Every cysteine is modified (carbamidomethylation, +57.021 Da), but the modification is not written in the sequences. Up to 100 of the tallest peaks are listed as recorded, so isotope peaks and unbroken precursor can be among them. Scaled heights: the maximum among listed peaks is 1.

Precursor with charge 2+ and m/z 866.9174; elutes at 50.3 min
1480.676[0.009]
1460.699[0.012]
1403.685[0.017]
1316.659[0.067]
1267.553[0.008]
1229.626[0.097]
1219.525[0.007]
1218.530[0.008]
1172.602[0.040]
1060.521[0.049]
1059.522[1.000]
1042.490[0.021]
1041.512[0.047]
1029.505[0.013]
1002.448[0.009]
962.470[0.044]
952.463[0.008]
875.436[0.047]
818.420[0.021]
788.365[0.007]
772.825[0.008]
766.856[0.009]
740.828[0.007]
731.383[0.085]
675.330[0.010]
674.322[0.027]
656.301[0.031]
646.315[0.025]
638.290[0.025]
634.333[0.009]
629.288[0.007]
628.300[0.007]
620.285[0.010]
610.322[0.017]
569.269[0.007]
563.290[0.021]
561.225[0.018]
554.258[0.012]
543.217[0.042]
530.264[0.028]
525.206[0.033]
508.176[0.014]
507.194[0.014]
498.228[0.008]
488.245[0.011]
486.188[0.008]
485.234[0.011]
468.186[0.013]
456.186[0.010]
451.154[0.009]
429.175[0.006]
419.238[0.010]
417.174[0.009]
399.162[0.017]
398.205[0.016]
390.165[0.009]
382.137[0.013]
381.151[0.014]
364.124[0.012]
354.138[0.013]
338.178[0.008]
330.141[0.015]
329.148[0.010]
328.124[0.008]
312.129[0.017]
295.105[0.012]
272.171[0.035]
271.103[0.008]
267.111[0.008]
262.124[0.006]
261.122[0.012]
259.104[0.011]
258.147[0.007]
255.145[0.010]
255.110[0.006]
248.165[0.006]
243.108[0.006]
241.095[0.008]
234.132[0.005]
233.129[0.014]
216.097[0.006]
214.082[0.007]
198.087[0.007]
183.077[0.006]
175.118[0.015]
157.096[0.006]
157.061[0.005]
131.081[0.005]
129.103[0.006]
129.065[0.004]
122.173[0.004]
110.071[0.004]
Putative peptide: SAGGGSSGLPSGSPAGSFPR
Confidence: very strong, 99%
Theoretical neutral mass: 1731.8176 Da; Cleavages seen: 16 of 19; Protein match: SWI2/SNF2-containing PHD finger protein (TGME49_236970, S8EW83); Location: 2223-2242; Protein's organism: Toxoplasma gondii; Observed mass: 1731.820 Da
Fragment annotation: AG internal 129.065 | a2 131.081 | y1 175.118 | b3-H2O 198.087 | b3 216.097 | AGGG internal 243.108 | b4-H2O 255.110 | y2-NH3 255.145 | SGL internal 258.147 | GGGS internal 259.104 | y2 272.171 | b5-H2O 312.129 | b5 330.141 | b6-H2O 399.162 | b6 417.174 | y3 419.238 | b7-H2O 486.188 | y11²⁺ 530.264 | b8-H2O 543.217 | b8 561.225 | y5 563.290 | y6 634.333 | b9-H2O 656.301 | y7 731.383 | y8 818.420 | y9 875.436 | y10 962.470 | b13 1002.448 | y11-H2O 1041.512 | y11-NH3 1042.490 | y11 1059.522 | y11 iso1 1060.521 | y12 1172.602 | y13 1229.626 | y14 1316.659 | y15 1403.685 | y16 1460.699

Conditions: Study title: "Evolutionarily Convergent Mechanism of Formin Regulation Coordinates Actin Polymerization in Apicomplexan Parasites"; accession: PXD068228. The sample was prepared from Toxoplasma gondii ME49. Experimental condition: strain: ME49; extract: in-gel tryptic digest. Cleaved with trypsin. The instrument used was Orbitrap Eclipse.